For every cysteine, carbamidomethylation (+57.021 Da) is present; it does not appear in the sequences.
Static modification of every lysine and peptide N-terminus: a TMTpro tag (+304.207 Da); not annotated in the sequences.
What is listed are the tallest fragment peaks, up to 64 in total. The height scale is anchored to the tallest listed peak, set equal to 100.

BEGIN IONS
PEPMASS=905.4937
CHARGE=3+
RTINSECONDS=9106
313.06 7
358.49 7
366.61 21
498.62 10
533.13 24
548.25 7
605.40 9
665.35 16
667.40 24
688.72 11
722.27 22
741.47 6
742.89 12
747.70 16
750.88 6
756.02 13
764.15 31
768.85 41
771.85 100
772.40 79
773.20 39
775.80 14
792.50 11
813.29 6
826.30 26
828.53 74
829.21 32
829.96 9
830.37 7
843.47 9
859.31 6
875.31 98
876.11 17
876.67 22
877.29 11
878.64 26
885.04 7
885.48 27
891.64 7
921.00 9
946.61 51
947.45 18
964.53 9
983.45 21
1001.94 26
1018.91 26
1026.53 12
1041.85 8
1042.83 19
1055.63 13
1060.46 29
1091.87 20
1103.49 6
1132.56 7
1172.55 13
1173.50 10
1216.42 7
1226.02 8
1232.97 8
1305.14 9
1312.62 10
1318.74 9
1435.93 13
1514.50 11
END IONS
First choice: ADTNLGNILLNVLIAPNMPCTR
Estimated probability: 0.90
Calculated mass: 2713.4580 Da
Precursor mass error: +0.5 ppm
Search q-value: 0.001
Source protein: Nuclear pore complex protein Nup50 (Nup50, Q9JIH2)
Organism: Mus musculus
Stretches of unproven order: A1-I8, L10-N11, P16-N17, P19-R22
Explained peaks: y_4+ = 533.13, y_7+ = 875.31, y_8+ = 946.61, y_10+ = 1172.55, b_8+ = 1103.49, b_9+ = 1216.42, b_11++ = 722.27, b_12++ = 771.85, b_13++ = 828.53, b_14++ = 885.48, b_15++ = 921.00, b_17++ = 1026.53, b_18++ = 1091.87, b_6-NH3+ = 859.31, b_10-NH3+ = 1312.62, y_8+ isotope = 947.45, y_10+ isotope = 1173.50

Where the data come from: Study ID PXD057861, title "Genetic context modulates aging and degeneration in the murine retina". The biological material was derived from Mus musculus. Experimental condition: material: retina; mixed conditions: nine mouse strains at 4, 12 and 18 months, both sexes, plus pooled carrier channel. Protease used: trypsin. Setup: Orbitrap Eclipse, CID. MS2 resolution: low (0.5 m/z tolerance).